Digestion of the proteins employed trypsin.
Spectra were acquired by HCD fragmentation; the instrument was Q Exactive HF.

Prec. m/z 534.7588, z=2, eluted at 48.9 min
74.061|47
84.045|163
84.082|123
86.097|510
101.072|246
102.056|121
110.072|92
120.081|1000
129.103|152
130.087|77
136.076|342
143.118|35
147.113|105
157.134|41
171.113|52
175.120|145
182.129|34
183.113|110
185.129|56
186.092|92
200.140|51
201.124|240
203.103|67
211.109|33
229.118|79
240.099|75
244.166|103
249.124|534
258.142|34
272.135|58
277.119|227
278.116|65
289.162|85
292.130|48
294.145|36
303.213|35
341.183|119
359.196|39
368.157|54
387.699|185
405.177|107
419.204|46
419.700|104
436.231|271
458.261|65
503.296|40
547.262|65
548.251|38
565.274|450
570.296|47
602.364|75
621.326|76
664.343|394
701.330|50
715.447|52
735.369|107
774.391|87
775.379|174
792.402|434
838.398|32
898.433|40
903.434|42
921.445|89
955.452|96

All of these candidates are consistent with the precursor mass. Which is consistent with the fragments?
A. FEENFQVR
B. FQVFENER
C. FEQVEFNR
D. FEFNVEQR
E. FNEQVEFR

C, that is, FEQVEFNR.

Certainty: 99%
Fragment ions:
m/z 84.045: imm E-H2O
m/z 101.072: imm Q
m/z 102.056: imm E
m/z 120.081: imm F
m/z 175.120: y1
m/z 201.124: internal-VE-CO
m/z 211.109: internal-VE-H2O
m/z 229.118: internal-VE
m/z 249.124: a2
m/z 272.135: y2-NH3
m/z 277.119: b2
m/z 289.162: y2
m/z 387.699: y6-H2O^2
m/z 405.177: b3
m/z 419.204: y3-NH3
m/z 436.231: y3
m/z 547.262: y4-H2O
m/z 548.251: y4-NH3
m/z 565.274: y4
m/z 664.343: y5
m/z 774.391: y6-H2O
m/z 775.379: y6-NH3
m/z 792.402: y6
m/z 903.434: y7-H2O
m/z 921.445: y7